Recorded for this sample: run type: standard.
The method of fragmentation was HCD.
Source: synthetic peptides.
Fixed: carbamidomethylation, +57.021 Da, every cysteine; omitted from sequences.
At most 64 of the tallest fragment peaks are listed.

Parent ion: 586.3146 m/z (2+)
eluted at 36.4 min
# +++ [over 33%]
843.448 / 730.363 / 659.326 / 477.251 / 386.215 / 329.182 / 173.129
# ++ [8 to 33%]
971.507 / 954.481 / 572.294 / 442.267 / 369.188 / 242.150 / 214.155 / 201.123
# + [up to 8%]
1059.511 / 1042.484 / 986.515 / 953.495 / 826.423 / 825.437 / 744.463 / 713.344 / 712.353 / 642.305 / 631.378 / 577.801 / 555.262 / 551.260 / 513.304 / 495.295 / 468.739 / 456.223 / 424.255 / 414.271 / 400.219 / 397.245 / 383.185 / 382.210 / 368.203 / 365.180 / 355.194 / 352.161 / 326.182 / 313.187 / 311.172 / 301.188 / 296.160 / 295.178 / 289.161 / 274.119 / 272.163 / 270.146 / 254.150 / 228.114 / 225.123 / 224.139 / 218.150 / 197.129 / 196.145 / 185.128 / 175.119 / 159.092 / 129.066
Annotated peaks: y1 at 175.12 | y2 at 289.16 | y3 at 386.22 | y4 at 572.29 | y5 at 659.33 | y6 at 730.36 | y7 at 843.45 | y8 at 971.51 | b2 at 201.12 | b3 at 329.18 | b4 at 442.27 | b5 at 513.30 | y3-H2O at 368.20 | y3-NH3 at 369.19 | y4-NH3 at 555.26 | y5-NH3 at 642.31 | y6-H2O at 712.35 | y6-NH3 at 713.34 | y7-H2O at 825.44 | y7-NH3 at 826.42 | y8-H2O at 953.50 | y8-NH3 at 954.48 | y8-H2O²⁺ at 477.25 | b3-H2O at 311.17 | b4-H2O at 424.26 | b5-H2O at 495.30 | a2 at 173.13 | a3 at 301.19 | a4 at 414.27 | parent-NH3²⁺ at 577.80 | internal LA at 185.13 | internal LQ-CO at 214.16 | internal LQ at 242.15 | internal LAS-H2O at 254.15 | internal LAS at 272.16 | internal SW at 274.12 | internal QLA at 313.19 | internal QLAS at 400.22 | imm(W) at 159.09
Candidate peptides:
* SLQLASWPNR	high
Chemical formula: C52H82N16O15
Calculated monoisotopic mass: 1170.6146 Da
Bonds covered: 8 of 9
Precursor neutral mass: 1170.615 Da
Residues whose order the peaks leave open: S1-L2